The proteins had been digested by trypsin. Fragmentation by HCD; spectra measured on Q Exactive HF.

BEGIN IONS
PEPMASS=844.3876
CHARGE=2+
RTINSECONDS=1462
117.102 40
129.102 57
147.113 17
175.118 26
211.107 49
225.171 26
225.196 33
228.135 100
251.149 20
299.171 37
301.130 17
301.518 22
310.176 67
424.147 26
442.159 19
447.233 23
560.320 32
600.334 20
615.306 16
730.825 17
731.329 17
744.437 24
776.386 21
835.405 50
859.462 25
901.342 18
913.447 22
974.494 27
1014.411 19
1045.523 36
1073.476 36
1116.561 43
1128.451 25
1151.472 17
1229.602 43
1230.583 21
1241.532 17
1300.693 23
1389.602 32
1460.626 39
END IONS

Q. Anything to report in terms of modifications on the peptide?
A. Yes. To be listed: carbamidomethylation on C4 and carbamidomethylation on C7.

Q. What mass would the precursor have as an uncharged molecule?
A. Mass (neutral) 1686.761 Da, computed as (m/z − 1.00728) × 2.

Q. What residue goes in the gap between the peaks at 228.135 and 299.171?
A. Between the peaks lies a gap of 71.036, matching alanine (A), for which the residue mass is 71.037.

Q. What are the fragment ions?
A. 228.135 is b2; 310.176 is y2; 129.102 is y1-H2O; 211.107 is b2-NH3; 1460.626 is y12; 299.171 is b3; 1073.476 is y8; 560.320 is y4; 1389.602 is y11; 1128.451 is b10; 447.233 is y3; 913.447 is y7; 776.386 is y6; 251.149 is LH internal; 731.329 is y12(2+)+i; 730.825 is y12(2+); 1241.532 is b11; 301.130 is HY internal; 147.113 is y1

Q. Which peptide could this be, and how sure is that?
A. VQAC[+57.0215]GVC[+57.0215]HTDLHYK 99%

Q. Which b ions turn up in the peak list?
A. b2, b3, b10 and b11.

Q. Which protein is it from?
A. S-(Hydroxymethyl)mycothiol dehydrogenase (OGH68_07095, A0ABY6I2P6), residues 36 to 49.

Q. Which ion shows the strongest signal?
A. Ion b2 is the peak at m/z 228.135: the first 2 residues (VQ), charge 1+.

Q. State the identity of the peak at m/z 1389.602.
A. The peak at m/z 1389.602 is y11: the last 11 residues (CGVCHTDLHYK), charge 1+.